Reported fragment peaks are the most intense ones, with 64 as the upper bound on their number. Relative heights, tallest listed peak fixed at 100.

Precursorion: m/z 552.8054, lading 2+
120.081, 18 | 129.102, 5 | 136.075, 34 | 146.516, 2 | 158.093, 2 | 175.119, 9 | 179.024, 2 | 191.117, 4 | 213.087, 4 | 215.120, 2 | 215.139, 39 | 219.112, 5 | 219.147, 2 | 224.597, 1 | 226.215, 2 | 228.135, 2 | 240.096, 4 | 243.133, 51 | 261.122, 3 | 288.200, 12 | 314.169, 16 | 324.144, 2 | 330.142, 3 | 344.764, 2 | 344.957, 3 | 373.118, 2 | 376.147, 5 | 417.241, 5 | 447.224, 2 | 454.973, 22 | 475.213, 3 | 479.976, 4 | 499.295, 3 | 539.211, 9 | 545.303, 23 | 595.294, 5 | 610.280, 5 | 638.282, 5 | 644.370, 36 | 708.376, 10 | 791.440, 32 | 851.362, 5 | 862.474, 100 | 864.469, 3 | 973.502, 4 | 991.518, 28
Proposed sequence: IEAFVQELR
Certainty: very high
Modifications: none
Molecular formula: C50H81N13O15
Theoretical neutral mass: 1103.5975 Da
Precursor error: -1.1 ppm
Explained intensity: 72%
Precursor neutral mass: 1103.596 Da
Residues whose order the peaks leave open: none
Explained peaks: Imm-F 120.081 | y1-NH3 158.093 | y1 175.119 | int(AF-CO) 191.117 | a2 215.139 | int(AF) 219.112 | int(VQ) 228.135 | b2 243.133 | y2 288.200 | b3 314.169 | y3 417.241 | int(EAFV) 447.224 | y4 545.303 | y5 644.370 | y6 791.440 | y7 862.474 | y8-H2O 973.502 | y8 991.518

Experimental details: The material is from Homo sapiens. Fragmentation by HCD.